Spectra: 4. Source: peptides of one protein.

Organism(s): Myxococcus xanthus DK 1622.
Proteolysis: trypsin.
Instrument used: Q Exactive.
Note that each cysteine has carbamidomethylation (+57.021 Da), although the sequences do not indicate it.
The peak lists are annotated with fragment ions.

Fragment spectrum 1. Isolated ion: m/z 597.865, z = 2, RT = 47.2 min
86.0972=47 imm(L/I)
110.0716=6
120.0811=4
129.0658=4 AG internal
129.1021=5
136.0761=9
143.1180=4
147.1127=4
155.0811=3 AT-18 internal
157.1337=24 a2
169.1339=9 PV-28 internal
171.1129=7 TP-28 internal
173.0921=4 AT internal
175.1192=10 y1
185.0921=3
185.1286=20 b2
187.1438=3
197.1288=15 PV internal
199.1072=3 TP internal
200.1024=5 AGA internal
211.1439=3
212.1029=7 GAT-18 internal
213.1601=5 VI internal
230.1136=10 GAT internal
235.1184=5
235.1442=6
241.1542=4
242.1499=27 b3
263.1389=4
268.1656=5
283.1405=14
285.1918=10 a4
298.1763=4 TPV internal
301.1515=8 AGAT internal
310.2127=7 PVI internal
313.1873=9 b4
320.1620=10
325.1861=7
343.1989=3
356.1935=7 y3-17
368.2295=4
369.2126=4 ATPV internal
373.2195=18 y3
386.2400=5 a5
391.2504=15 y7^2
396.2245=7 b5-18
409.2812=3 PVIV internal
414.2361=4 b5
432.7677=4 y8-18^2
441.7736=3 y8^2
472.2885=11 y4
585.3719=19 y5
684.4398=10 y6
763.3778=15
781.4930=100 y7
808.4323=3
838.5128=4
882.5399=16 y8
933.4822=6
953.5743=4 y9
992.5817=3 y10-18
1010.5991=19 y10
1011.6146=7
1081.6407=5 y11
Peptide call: LAGATPVIVPTR
Probability: 99%
Also possible: none found

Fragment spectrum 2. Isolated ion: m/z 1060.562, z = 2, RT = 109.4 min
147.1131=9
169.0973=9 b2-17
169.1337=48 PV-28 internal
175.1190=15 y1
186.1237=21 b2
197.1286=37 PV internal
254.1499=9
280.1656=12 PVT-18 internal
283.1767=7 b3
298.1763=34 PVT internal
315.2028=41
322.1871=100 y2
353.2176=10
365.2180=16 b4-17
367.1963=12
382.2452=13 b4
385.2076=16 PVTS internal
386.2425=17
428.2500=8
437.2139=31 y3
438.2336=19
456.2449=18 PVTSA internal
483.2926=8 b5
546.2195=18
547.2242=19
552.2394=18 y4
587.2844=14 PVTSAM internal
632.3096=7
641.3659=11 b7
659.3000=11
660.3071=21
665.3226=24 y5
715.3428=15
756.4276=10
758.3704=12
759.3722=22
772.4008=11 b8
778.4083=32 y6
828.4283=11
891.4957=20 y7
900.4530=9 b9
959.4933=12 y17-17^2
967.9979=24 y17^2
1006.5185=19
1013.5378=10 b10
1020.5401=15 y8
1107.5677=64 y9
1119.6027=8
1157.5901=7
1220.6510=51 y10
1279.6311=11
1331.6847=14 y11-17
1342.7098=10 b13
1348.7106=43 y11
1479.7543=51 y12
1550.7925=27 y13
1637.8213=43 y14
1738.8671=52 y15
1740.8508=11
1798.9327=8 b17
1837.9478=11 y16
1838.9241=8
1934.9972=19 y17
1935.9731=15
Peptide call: GKPVTSAMQLSEILLDDFR
Probability: 90%
Also possible: none found
Probably co-isolated: AAQGTSVSVIADDFTGPVALCISYGDVVAPAK, 3+, precursor 1060.54. Ions: 147.1131 y1, 315.2028 y3, 386.2425 y4, 756.4276 y8, 1006.5185 y10, 1119.6027 y11, 1279.6311 y12

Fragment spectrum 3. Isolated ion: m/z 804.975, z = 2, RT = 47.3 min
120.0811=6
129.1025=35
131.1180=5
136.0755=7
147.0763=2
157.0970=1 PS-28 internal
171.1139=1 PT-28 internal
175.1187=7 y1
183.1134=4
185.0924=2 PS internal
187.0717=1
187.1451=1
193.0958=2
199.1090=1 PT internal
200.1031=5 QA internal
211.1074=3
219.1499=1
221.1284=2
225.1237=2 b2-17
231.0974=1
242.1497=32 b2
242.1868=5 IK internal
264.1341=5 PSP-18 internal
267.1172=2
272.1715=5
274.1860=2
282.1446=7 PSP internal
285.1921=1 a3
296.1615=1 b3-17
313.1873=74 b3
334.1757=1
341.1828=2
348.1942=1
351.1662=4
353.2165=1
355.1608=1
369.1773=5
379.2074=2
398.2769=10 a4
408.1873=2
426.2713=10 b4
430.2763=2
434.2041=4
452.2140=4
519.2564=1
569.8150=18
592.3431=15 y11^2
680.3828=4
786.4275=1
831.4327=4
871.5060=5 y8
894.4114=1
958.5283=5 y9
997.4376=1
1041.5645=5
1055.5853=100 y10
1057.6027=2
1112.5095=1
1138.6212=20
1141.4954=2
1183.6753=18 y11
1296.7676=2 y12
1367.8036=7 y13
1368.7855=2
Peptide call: LQAIKPSPTLALNSR
Probability: 99%
Also possible: none found

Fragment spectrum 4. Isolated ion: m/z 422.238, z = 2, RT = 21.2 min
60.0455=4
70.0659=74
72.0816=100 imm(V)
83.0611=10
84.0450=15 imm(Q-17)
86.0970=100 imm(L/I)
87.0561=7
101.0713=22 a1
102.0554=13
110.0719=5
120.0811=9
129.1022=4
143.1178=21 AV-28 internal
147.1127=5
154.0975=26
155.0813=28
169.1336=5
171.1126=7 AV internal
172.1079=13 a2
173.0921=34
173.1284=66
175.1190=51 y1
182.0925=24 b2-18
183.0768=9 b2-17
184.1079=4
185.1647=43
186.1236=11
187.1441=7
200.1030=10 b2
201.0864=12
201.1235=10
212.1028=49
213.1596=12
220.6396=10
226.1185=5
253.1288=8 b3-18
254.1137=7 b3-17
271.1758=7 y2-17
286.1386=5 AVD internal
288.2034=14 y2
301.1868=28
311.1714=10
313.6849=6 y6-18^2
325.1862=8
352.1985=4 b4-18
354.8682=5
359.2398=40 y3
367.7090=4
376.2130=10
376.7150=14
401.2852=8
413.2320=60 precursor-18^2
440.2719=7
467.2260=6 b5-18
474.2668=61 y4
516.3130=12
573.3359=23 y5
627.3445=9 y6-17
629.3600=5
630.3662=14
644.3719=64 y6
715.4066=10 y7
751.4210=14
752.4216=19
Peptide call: QAAVDALR
Probability: 99%
Also possible: none found

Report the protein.
Aminotransferase (MXAN_3386, Q1D6Z0).

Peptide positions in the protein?
LQAIKPSPTLALNSR (7-21), QAAVDALR (50-57), LAGATPVIVPTR (133-144), GKPVTSAMQLSEILLDDFR (337-355).

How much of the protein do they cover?
In residues: 54 of 396, or 14%.